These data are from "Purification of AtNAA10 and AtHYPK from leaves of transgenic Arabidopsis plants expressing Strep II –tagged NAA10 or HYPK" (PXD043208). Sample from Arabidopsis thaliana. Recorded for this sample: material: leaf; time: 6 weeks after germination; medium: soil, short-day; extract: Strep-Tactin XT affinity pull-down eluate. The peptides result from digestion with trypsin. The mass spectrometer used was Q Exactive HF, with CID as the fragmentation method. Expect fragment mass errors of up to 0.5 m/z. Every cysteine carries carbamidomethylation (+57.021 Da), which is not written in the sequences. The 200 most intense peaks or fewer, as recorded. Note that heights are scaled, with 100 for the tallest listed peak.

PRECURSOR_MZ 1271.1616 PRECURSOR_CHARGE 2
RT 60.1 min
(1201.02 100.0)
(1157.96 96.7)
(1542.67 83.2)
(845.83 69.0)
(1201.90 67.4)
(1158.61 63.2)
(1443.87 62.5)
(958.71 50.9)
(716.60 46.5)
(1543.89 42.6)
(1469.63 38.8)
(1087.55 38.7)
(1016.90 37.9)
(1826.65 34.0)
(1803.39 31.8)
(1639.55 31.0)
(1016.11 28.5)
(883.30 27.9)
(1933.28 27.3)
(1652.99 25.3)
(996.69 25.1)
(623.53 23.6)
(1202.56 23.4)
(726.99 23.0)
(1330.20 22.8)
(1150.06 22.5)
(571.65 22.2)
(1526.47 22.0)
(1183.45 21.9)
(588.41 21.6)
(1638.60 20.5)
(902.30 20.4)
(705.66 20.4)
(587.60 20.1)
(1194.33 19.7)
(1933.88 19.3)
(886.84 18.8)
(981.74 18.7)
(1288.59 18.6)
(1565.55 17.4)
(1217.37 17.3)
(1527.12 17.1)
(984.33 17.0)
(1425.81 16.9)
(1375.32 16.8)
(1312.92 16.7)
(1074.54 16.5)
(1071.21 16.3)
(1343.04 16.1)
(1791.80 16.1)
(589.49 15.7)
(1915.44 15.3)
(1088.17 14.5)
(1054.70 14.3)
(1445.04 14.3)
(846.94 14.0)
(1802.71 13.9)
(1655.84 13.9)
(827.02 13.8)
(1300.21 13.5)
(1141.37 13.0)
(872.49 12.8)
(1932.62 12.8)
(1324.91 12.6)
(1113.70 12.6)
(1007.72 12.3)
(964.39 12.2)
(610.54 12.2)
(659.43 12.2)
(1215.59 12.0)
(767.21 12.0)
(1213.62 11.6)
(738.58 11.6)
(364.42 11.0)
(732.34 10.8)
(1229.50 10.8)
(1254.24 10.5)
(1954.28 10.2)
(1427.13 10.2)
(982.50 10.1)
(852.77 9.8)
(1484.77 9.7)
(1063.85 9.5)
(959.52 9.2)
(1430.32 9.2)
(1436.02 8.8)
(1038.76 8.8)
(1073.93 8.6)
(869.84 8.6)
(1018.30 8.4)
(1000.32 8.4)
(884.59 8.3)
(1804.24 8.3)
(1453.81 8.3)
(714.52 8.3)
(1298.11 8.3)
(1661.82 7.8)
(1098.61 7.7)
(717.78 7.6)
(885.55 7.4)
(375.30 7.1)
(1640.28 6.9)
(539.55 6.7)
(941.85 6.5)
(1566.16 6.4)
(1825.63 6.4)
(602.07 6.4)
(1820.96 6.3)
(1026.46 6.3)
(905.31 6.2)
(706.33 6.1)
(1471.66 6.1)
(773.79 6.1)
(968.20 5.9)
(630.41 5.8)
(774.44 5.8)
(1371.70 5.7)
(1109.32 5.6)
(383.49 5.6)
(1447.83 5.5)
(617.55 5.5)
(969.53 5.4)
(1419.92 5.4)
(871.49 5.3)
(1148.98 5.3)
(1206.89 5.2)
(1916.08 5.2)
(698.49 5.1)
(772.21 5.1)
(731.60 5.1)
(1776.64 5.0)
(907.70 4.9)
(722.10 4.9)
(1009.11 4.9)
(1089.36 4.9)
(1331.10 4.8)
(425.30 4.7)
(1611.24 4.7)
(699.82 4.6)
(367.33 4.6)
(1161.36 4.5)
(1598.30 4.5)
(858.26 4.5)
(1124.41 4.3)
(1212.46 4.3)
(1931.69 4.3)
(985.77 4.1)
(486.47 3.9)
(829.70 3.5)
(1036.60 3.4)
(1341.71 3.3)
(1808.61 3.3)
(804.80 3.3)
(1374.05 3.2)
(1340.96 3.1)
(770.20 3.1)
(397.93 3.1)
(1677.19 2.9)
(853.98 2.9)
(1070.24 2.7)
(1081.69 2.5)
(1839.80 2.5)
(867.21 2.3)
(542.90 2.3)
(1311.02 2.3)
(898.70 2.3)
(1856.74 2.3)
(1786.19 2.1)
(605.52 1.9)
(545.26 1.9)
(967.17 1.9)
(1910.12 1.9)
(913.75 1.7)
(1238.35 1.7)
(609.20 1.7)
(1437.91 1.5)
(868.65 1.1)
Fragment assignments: y3 at 375.30, y5 at 588.41, y6 at 716.60, y7 at 845.83, y8 at 958.71, y9 at 1087.55, y10 at 1201.02, y12 at 1443.87, y13 at 1542.67, y13^2 at 772.21, y15 at 1803.39, y15^2 at 902.30, y18^2 at 1073.93, y19^2 at 1109.32, y20^2 at 1157.96, b6 at 610.54, b8 at 886.84, b10 at 1098.61, b12 at 1341.71, b17 at 1954.28, y6-H2O at 698.49, y11-NH3 at 1312.92, y15-NH3 at 1786.19, b8-H2O at 868.65, b9-H2O at 981.74, b10-NH3 at 1081.69, b12-NH3 at 1324.91, b13-NH3 at 1437.91, y6 isotope at 717.78, y7 isotope at 846.94, y8 isotope at 959.52, y10 isotope at 1201.90, y12 isotope at 1445.04, y15 isotope at 1804.24
Shortlist:
1. INPADVEFIVNELEIEKNVAER	99%
PTMs: none; Formula: C112H181N29O38; Theoretical neutral mass: 2540.3122 Da; Error: -1.4 ppm; Matched intensity: 36%; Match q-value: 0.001; Observed mass: 2540.309 Da; Residues whose order the peaks leave open: I1-N2, D5-V6, N11-E12, N18-V19, A20-R22